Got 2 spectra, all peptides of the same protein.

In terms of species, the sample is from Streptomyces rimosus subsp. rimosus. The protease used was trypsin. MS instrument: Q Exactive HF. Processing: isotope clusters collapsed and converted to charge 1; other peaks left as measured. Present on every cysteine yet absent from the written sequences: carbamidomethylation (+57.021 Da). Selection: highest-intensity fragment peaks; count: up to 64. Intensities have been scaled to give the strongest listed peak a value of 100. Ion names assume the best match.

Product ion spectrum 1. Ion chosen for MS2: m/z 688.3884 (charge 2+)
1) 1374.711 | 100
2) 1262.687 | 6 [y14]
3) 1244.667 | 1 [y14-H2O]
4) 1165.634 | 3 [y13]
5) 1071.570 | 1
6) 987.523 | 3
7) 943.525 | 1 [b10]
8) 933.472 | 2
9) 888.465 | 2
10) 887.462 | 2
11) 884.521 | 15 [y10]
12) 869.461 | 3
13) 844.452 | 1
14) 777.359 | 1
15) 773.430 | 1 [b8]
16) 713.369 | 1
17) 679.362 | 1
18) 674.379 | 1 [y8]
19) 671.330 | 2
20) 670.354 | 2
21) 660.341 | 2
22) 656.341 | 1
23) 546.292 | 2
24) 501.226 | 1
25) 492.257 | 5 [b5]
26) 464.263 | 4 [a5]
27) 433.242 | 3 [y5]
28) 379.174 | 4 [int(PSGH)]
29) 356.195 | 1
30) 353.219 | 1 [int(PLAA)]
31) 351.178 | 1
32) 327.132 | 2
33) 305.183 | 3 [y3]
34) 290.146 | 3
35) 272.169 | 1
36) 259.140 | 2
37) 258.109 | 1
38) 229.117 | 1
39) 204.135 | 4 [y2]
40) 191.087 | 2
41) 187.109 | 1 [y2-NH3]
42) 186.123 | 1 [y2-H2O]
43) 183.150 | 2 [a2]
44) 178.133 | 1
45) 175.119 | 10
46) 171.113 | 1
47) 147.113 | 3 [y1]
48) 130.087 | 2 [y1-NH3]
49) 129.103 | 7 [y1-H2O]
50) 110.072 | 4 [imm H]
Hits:
  LPSGHPLAAVGATGK - confident

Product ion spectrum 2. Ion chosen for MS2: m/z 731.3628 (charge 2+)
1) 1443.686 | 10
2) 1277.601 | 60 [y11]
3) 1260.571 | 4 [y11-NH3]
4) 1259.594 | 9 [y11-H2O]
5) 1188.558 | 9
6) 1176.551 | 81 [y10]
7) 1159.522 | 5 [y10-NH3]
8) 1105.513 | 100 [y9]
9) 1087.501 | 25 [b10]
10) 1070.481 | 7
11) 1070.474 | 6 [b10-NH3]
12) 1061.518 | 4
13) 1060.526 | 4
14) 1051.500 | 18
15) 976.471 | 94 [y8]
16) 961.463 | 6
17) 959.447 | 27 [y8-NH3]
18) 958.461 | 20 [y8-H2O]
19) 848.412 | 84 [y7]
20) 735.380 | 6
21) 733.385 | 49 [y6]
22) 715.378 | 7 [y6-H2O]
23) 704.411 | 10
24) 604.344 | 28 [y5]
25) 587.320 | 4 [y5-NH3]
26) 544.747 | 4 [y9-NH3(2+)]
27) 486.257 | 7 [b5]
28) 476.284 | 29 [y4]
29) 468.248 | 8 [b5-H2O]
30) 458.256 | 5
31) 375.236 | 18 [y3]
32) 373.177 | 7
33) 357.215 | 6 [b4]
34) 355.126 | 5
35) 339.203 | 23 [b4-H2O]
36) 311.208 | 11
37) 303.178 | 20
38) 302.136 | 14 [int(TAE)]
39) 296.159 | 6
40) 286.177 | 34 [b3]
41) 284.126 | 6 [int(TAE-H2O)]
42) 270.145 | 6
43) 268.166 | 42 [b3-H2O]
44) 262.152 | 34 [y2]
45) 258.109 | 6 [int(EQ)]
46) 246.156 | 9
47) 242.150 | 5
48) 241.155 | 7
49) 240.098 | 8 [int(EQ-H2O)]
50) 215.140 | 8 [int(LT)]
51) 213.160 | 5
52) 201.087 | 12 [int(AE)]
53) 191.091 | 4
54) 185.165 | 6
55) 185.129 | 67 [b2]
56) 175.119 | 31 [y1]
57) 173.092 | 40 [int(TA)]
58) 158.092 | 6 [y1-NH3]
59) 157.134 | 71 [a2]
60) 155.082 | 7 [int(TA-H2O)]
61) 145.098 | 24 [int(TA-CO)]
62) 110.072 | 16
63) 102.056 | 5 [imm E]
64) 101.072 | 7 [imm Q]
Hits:
  ALTAEQDEQTLSR - confident

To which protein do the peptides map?
Transposase IS701-like DDE domain-containing protein (SRIMR7_23795, A0ABY3Z9Q9).

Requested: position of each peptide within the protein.
LPSGHPLAAVGATGK (21-35), ALTAEQDEQTLSR (468-480).

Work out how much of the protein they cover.
The sequence coverage is 28 of 485 residues, equal to 6%.